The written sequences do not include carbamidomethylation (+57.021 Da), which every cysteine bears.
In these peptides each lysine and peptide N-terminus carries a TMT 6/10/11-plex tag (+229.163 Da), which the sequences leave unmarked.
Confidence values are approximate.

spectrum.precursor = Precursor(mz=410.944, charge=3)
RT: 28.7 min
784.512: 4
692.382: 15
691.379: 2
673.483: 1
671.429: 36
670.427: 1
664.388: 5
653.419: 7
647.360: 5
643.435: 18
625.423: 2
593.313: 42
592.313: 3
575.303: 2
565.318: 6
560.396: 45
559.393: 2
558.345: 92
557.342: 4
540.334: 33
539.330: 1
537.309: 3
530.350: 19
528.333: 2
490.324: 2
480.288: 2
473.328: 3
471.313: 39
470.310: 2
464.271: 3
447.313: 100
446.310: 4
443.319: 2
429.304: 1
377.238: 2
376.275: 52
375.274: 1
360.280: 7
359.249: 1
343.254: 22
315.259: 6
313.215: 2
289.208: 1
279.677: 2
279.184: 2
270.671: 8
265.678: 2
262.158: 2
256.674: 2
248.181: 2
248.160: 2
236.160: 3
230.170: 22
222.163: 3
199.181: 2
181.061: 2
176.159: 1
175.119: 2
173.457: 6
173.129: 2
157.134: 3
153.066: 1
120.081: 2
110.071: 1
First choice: LQSLLAK (almost certain, 99%)
PTMs: only the fixed ones; Calculated mass: 1229.8113 Da; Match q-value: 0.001; Protein match: Cytoplasmic dynein 1 light intermediate chain 1 (DYNC1LI1, Q9Y6G9); Protein positions: 379-385; Taxon: Homo sapiens; Precursor neutral mass: 1229.810 Da
Peak annotations:
tag ion 230.170
a1 315.259
b1 343.254
y1-NH3 359.249
y1 376.275
y2-H2O 429.304
a2 443.319
y2 447.313
b2 471.313
a3 530.350
b3-H2O 540.334
b3 558.345
y3 560.396
a4 643.435
b4-H2O 653.419
b4 671.429
y4 673.483
b5 784.512

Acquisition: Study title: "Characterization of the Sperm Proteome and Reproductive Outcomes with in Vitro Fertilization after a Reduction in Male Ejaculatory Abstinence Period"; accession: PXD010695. Derived from Homo sapiens. Experimental condition: material: sperm from semen; clinical group: normal. The enzyme used for digestion was trypsin. These are HCD spectra acquired on Orbitrap Fusion.